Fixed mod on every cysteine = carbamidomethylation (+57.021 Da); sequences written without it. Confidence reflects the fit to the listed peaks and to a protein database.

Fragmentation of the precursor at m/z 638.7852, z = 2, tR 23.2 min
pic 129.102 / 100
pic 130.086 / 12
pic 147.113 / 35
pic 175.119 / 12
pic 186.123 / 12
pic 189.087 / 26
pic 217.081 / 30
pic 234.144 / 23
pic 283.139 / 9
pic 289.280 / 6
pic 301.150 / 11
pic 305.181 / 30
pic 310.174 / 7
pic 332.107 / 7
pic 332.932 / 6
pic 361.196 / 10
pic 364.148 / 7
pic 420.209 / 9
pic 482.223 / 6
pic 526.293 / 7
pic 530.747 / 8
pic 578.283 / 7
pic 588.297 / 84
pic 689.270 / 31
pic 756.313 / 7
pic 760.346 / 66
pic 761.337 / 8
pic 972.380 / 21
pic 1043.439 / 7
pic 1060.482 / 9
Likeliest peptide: SEN[+0.9840]GKGDPADASK
Estimated probability: 99%
Mass error: -1.6 ppm
Matched intensity: 84%
Bonds covered: 8 of 12
From protein: APC membrane recruitment protein 2 (AMER2, F7HQM9)
Location: 171-183
Organism: Macaca mulatta
Precursor neutral mass: 1275.556 Da
Annotation:
129.10 y1-H2O
130.09 y1-NH3
147.11 y1
186.12 internal-GK
189.09 a2
217.08 b2
234.14 y2
301.15 internal-N[+0.9840]GK
305.18 y3
332.11 b3
420.21 y4
530.75 y11++
588.30 y6
689.27 b7
760.35 y8
972.38 b10
1060.48 y11

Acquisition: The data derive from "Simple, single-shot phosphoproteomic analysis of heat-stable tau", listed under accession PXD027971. Species in the dataset: Macaca mulatta and Rattus norvegicus. Conditions of this sample: material: dorsolateral prefrontal cortex; time: 28.6 years of age; age group: aged; extract: heat-stable fraction, total lysate (unenriched). The proteins had been digested by trypsin. Instrument used: Q Exactive.